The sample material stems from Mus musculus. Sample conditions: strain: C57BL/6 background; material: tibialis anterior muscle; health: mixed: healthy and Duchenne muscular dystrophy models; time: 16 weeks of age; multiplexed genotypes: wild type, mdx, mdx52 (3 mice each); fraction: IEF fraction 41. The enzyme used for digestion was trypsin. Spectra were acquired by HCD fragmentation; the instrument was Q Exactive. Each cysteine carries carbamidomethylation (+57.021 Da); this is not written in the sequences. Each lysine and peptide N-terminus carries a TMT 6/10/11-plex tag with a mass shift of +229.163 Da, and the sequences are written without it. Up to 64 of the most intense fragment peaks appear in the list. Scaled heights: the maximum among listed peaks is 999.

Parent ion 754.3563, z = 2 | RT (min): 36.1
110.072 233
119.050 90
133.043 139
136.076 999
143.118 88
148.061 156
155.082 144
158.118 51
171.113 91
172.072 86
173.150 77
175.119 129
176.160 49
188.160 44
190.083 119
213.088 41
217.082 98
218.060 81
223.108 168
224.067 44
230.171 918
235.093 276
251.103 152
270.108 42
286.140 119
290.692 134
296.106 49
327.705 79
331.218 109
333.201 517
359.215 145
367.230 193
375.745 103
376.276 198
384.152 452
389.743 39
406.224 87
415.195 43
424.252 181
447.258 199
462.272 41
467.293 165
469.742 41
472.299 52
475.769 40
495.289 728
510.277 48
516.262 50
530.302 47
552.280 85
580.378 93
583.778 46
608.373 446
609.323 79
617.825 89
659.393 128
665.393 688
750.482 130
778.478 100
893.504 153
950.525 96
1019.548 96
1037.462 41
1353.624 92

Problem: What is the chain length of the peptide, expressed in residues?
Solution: Peptide length = 12 residues.

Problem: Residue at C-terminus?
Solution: E, glutamate.

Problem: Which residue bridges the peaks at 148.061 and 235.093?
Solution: Difference 87.032, in line with serine (S) (residue mass 87.032).

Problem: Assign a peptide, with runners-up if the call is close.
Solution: HGAIGLDGCYSE (0.99)

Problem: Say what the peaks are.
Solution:
136.076 imm Y
230.171 intact tag
495.289 b3
665.393 b5
608.373 b4
235.093 y2
110.072 imm H
447.258 b7++
367.230 b1
424.252 b2
223.108 internal-YS-CO
467.293 a3
148.061 y1
893.504 b7
251.103 internal-YS
133.043 imm C(cam)
750.482 a6
286.140 internal-GLD
778.478 b6
217.082 y2-H2O
950.525 b8
580.378 a4
171.113 internal-IG
143.118 internal-IG-CO
218.060 internal-GC
475.769 b8++
389.743 b6++

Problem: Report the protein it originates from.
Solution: Serine/threonine-protein phosphatase 6 regulatory ankyrin repeat subunit C (Ankrd52, Q8BTI7), residues 1065 to 1076.

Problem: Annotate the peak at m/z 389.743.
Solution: m/z 389.743 is labelled b6++, which refers to the first 6 residues (HGAIGL), charge 2+.

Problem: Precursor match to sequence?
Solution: The theoretical value, m/z 754.3561, yields a relative error of +0.3 ppm.

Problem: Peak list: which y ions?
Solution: y1 and y2.